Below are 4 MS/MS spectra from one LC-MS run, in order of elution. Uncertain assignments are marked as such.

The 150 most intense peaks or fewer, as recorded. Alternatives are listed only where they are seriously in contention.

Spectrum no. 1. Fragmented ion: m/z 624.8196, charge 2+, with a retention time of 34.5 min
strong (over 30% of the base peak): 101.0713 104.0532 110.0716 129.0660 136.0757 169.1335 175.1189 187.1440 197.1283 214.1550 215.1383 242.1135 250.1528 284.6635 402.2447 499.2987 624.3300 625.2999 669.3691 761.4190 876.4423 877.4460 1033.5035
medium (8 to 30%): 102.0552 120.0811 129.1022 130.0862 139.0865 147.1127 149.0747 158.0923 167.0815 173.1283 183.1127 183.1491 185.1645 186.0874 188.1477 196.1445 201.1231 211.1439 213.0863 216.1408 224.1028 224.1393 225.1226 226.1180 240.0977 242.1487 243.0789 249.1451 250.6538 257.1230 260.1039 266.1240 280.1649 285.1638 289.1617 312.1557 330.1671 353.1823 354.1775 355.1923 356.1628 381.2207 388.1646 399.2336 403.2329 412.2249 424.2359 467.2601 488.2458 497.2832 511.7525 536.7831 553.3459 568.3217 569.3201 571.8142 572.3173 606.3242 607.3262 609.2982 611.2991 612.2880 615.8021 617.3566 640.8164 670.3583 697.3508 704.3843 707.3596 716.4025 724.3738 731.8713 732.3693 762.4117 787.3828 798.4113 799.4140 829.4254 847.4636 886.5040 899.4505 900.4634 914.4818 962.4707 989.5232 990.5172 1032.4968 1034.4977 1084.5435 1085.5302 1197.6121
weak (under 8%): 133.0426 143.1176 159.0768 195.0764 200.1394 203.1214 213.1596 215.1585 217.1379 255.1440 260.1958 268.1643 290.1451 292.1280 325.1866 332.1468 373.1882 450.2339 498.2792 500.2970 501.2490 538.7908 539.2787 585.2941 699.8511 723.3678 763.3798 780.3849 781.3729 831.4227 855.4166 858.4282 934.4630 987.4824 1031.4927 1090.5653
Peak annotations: 175.1189: y1, 290.1451: y2, 403.2329: y3, 617.3566: y5, 704.3843: y6, 761.4190: y7, 876.4423: y8, 989.5232: y9, 1090.5653: y10, 159.0768: b2, 158.0923: y1-NH3, 858.4282: y8-H2O, 536.7831: y10-H2O 2+, 242.1135: b3-H2O, 355.1923: b4-H2O, 877.4460: y8 isotope
Rank 1: ASTLDGSTILDR (0.90)
Chemical formula: C51H89N15O21 | Backbone bonds with an ion: 9 of 11

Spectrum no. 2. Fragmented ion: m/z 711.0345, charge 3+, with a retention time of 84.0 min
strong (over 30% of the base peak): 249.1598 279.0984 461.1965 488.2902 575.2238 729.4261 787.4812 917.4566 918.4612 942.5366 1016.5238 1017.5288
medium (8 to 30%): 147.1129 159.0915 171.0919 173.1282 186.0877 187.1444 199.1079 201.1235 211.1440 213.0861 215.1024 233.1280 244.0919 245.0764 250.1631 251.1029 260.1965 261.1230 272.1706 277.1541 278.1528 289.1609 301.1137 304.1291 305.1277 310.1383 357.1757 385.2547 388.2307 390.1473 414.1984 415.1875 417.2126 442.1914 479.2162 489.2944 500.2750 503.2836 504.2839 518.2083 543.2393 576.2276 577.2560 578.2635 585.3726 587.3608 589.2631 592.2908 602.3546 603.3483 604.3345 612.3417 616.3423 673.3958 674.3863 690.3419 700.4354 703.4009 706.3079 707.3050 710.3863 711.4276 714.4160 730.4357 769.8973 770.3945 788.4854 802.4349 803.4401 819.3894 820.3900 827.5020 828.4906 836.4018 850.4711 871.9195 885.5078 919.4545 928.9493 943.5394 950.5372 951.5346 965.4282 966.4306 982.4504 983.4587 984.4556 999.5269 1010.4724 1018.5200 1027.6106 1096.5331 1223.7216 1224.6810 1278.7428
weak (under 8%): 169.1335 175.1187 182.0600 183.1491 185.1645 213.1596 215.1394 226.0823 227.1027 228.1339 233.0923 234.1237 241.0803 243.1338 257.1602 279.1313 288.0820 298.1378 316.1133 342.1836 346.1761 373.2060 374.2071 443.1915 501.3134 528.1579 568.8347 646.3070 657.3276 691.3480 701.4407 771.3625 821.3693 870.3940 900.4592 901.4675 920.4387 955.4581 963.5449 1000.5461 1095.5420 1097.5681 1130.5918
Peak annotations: 147.1129: y1, 278.1528: y2, 488.2902: y4, 587.3608: y5, 700.4354: y6, 787.4812: y7, 950.5372: y8, 769.8973: y13 2+, 279.0984: b2, 479.2162: b4, 592.2908: b5, 261.1230: y2-NH3, 461.1965: b4-H2O, 251.1029: a2, 342.1836: internal PIM, 442.1914: internal PTEN, 589.2631: internal PTENF, 443.1915: internal PTEN isotope, 489.2944: y4 isotope, 701.4407: y6 isotope, 770.3945: y13 2+ isotope, 788.4854: y7 isotope, 951.5346: y8 isotope
Rank 1: YDISLPTENFYSLVPIMK at M+1 (0.99)
Chemical formula: C100H152N20O29S | Backbone bonds with an ion: 10 of 17

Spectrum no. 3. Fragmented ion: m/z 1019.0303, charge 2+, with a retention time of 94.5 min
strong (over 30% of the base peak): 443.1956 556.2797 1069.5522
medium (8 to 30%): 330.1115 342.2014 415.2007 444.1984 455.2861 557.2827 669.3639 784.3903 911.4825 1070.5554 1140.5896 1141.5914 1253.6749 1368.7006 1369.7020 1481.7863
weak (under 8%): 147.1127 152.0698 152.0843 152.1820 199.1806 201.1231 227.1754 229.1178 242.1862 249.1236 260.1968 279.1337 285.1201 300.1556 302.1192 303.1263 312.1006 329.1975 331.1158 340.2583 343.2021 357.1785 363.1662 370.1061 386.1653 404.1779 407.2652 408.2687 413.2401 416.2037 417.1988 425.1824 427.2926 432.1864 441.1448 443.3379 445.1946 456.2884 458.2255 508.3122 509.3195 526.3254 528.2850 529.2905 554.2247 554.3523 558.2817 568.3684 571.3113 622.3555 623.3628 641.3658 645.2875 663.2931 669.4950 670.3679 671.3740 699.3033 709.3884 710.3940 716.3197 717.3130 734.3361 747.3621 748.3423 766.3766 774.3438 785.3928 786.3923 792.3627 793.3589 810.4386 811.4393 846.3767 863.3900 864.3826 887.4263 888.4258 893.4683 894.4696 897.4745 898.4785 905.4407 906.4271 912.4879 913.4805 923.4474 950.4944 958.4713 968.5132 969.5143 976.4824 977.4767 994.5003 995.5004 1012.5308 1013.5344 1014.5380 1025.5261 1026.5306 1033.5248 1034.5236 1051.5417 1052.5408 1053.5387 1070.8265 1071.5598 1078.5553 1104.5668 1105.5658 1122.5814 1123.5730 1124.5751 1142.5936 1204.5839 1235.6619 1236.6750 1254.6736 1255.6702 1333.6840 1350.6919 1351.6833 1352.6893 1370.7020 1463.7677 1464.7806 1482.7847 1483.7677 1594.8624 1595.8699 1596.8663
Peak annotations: 147.1127: y1, 260.1968: y2, 407.2652: y3, 508.3122: y4, 622.3555: y5, 709.3884: y6, 810.4386: y7, 911.4825: y8, 1012.5308: y9, 1069.5522: y10, 1140.5896: y11, 1253.6749: y12, 1368.7006: y13, 1481.7863: y14, 1594.8624: y15, 330.1115: b3, 443.1956: b4, 556.2797: b5, 669.3639: b6, 784.3903: b7, 897.4745: b8, 968.5132: b9, 1025.5261: b10, 242.1862: y2-H2O, 893.4683: y8-H2O, 1051.5417: y10-H2O, 1122.5814: y11-H2O, 1235.6619: y12-H2O, 1350.6919: y13-H2O, 1463.7677: y14-H2O, 312.1006: b3-H2O, 425.1824: b4-H2O, 766.3766: b7-H2O, 950.4944: b9-H2O, 302.1192: a3, 415.2007: a4, 528.2850: a5, 641.3658: a6, 199.1806: internal LL-CO, 201.1231: internal LD-CO, 227.1754: internal LL, 229.1178: internal LD, 249.1236: internal TF, 300.1556: internal DIA, 340.2583: internal LLL, 342.2014: internal LLD, 357.1785: internal DIAG, 363.1662: internal NTF, 404.1779: internal TTSN, 413.2401: internal LDIA, 455.2861: internal LLLD, 331.1158: b3 isotope, 343.2021: internal LLD isotope, 408.2687: y3 isotope, 416.2037: a4 isotope, 444.1984: b4 isotope, 456.2884: internal LLLD isotope, 509.3195: y4 isotope, 529.2905: a5 isotope, 557.2827: b5 isotope, 558.2817: b5 2nd isotope, 623.3628: y5 isotope, 670.3679: b6 isotope, 671.3740: b6 2nd isotope, 710.3940: y6 isotope, 785.3928: b7 isotope, 786.3923: b7 2nd isotope, 811.4393: y7 isotope, 894.4696: y8-H2O isotope, 898.4785: b8 isotope, 912.4879: y8 isotope, 969.5143: b9 isotope, 1013.5344: y9 isotope, 1014.5380: y9 2nd isotope, 1026.5306: b10 isotope, 1052.5408: y10-H2O isotope, 1053.5387: y10-H2O 2nd isotope, 1070.5554: y10 isotope, 1071.5598: y10 2nd isotope, 1141.5914: y11 isotope, 1142.5936: y11 2nd isotope, 1236.6750: y12-H2O isotope, 1254.6736: y12 isotope, 1255.6702: y12 2nd isotope, 1369.7020: y13 isotope, 1370.7020: y13 2nd isotope, 1464.7806: y14-H2O isotope, 1482.7847: y14 isotope, 1595.8699: y15 isotope, 1596.8663: y15 2nd isotope
Rank 1: C(pyrocam)SVLLLDIAGTTTSNTFLK (0.70); alternatively another sequence or form (0.30)

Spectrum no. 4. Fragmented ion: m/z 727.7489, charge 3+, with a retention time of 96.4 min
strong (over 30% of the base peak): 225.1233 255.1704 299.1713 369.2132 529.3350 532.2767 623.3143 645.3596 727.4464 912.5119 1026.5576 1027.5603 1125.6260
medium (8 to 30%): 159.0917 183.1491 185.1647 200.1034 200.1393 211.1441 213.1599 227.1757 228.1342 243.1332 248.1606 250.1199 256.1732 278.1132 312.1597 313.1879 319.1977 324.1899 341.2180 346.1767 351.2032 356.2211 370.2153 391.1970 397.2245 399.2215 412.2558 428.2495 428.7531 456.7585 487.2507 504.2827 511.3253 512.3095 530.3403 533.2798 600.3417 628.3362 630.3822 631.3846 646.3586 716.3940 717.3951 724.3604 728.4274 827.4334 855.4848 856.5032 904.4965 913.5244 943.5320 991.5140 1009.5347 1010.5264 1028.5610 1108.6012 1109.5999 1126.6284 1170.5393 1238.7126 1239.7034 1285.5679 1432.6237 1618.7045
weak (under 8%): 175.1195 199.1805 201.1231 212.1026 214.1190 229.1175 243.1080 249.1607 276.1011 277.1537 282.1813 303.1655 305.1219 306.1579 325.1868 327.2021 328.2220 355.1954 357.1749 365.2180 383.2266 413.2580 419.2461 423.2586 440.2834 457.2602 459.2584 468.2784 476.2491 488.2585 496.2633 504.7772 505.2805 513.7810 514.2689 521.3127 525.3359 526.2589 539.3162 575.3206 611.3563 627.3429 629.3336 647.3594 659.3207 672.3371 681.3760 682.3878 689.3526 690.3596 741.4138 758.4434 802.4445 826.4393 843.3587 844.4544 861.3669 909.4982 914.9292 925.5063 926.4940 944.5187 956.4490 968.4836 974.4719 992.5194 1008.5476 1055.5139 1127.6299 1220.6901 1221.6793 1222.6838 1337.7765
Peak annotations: 248.1606: y2, 319.1977: y3, 529.3350: y5, 630.3822: y6, 758.4434: y7, 855.4848: y8, 428.2495: y8 2+, 912.5119: y9, 456.7585: y9 2+, 1026.5576: y10, 513.7810: y10 2+, 1125.6260: y11, 1238.7126: y12, 1337.7765: y13, 255.1704: b2, 369.2132: b3, 532.2767: b4, 645.3596: b5, 716.3940: b6, 844.4544: b7, 943.5320: b8, 511.3253: y5-H2O, 512.3095: y5-NH3, 741.4138: y7-NH3, 419.2461: y8-H2O 2+, 1008.5476: y10-H2O, 1009.5347: y10-NH3, 504.7772: y10-H2O 2+, 1108.6012: y11-NH3, 1220.6901: y12-H2O, 1221.6793: y12-NH3, 351.2032: b3-H2O, 514.2689: b4-H2O, 628.3362: b5-NH3, 826.4393: b7-H2O, 827.4334: b7-NH3, 925.5063: b8-H2O, 926.4940: b8-NH3, 227.1757: a2, 341.2180: a3, 504.2827: a4, 183.1491: internal PL-CO, 185.1647: internal VL-CO, 200.1034: internal AQ, 200.1393: internal LN-CO, 211.1441: internal PL, 213.1599: internal VL, 214.1190: internal VN, 228.1342: internal LN, 249.1607: internal YL-CO, 250.1199: internal NY-CO, 277.1537: internal YL, 278.1132: internal NY, 282.1813: internal PLA, 299.1713: internal AQV, 313.1879: internal LAQ, 327.2021: internal LVN, 383.2266: internal TPLA, 391.1970: internal LNY, 412.2558: internal LAQV, 440.2834: internal QVLV, 476.2491: internal YLAQ, 256.1732: b2 isotope, 370.2153: b3 isotope, 413.2580: internal LAQV isotope, 428.7531: y8 2+ isotope, 457.2602: y9 2+ isotope, 505.2805: y10-H2O 2+ isotope, 530.3403: y5 isotope, 533.2798: b4 isotope, 629.3336: b5-NH3 isotope, 631.3846: y6 isotope, 646.3586: b5 isotope, 647.3594: b5 2nd isotope, 717.3951: b6 isotope, 1027.5603: y10 isotope, 1028.5610: y10 2nd isotope, 1109.5999: y11-NH3 isotope, 1126.6284: y11 isotope, 1127.6299: y11 2nd isotope
Rank 1: (fo)-LLNYLAQVLVNGPQTPLATK (0.75); alternatively another sequence or form (0.25)

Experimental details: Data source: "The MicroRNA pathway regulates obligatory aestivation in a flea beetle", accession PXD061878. Source species: Psylliodes chrysocephalus. Sample details: material: whole body, adult females (pool of 4). The protease here was trypsin. Spectra were acquired by HCD fragmentation; the instrument was Q Exactive.